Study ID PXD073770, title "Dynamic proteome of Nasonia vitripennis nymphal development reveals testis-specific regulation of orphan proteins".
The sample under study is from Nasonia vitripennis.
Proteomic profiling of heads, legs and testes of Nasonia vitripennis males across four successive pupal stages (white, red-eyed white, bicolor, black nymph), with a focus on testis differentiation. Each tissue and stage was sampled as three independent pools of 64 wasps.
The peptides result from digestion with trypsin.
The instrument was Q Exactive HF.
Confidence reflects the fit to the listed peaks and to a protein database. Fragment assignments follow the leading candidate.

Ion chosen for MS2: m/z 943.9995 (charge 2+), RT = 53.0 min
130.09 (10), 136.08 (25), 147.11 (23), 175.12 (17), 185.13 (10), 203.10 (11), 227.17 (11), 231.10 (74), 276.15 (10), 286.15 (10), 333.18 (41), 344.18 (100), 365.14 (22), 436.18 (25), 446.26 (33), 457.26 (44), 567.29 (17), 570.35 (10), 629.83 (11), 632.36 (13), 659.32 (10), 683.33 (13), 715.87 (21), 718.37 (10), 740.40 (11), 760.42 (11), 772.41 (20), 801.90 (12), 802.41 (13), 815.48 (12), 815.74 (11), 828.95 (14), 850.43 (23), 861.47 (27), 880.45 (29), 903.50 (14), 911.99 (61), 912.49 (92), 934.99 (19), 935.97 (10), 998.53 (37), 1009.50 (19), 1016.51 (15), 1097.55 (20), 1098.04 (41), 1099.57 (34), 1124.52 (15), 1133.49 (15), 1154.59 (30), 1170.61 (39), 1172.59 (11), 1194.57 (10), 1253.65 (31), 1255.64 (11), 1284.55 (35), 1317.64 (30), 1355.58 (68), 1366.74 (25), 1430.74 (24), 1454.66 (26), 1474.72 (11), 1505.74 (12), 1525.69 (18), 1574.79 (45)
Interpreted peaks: 130.09 y1-NH3 | 147.11 y1 | 203.10 a2 | 227.17 internal-II | 231.10 b2 | 276.15 y2 | 333.18 y3 | 344.18 b3 | 446.26 y4 | 457.26 b4 | 570.35 b5 | 632.36 y6 | 659.32 y12 2+ | 715.87 y13 2+ | 760.42 y7 | 772.41 y14 2+ | 828.95 y15 2+ | 861.47 y8 | 911.99 parent-CH4SO 2+ | 912.49 parent-CH4SO 2+ M+1 | 934.99 parent-H2O 2+ | 998.53 y9 | 1099.57 y10 | 1170.61 y11 | 1253.65 y12-CH4SO | 1255.64 b11 | 1317.64 y12 | 1430.74 y13
Candidates:
1) TEIILM[Oxidation]ATHTQSVLGEK (99%)
Modifications: oxidation on M6; Molecular formula: C81H139N21O28S; Monoisotopic mass: 1885.9819 Da; Share of listed intensity explained: 55%; Protein: 40S ribosomal protein S3 (100114225, A0A7M7GAL4); Residues: 47-63; Protein's organism: Nasonia vitripennis; Precursor neutral mass: 1885.984 Da; Order taken from the database: T1-E2, S12-V13